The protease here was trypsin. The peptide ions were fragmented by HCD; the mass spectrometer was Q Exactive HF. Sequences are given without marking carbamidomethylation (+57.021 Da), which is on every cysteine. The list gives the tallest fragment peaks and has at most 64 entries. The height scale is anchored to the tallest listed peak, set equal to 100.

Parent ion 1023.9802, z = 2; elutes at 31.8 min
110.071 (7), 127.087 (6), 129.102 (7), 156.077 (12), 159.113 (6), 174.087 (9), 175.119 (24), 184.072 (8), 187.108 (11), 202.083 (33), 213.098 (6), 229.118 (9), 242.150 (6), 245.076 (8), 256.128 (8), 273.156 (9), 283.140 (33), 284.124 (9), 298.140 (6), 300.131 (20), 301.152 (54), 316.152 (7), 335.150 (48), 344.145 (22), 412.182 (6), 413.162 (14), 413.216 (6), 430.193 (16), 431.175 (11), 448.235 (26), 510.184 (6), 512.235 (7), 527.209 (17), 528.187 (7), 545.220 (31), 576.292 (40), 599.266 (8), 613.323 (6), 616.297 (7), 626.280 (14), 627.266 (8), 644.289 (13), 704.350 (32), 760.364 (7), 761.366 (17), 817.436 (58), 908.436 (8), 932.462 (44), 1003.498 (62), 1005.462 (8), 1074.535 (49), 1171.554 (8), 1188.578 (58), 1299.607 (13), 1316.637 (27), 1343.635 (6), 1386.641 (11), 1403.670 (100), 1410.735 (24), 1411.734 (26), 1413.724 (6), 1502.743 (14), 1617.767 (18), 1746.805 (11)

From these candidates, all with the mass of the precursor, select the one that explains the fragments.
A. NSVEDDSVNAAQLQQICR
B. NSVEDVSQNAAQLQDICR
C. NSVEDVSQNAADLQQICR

Result: C, NSVEDVSQNAADLQQICR.

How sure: 99%
Explained peaks: {"175.119": "y1 +R", "335.150": "y2 +C", "448.235": "y3 +I", "576.292": "y4 +Q", "704.350": "y5 +Q", "817.436": "y6 +L", "932.462": "y7 +D", "1003.498": "y8 +A", "1074.535": "y9 +A", "1188.578": "y10 +N", "1316.637": "y11 +Q", "1403.670": "y12 +S", "1502.743": "y13 +V", "1617.767": "y14 +D", "1746.805": "y15 +E", "202.083": "b2 +NS", "301.152": "b3 +V", "430.193": "b4 +E", "545.220": "b5 +D", "644.289": "b6 +V", "1171.554": "y10-NH3", "1299.607": "y11-NH3", "1386.641": "y12-NH3", "184.072": "b2-H2O", "283.140": "b3-H2O", "284.124": "b3-NH3", "412.182": "b4-H2O", "413.162": "b4-NH3", "527.209": "b5-H2O", "626.280": "b6-H2O", "627.266": "b6-NH3", "174.087": "a2", "273.156": "a3", "616.297": "a6", "159.113": "int(SV-CO)", "187.108": "int(SV)", "229.118": "int(VE)", "242.150": "int(LQ)", "245.076": "int(ED)", "298.140": "int(SVE-H2O)", "316.152": "int(SVE)", "344.145": "int(VED)", "431.175": "int(SVED)"}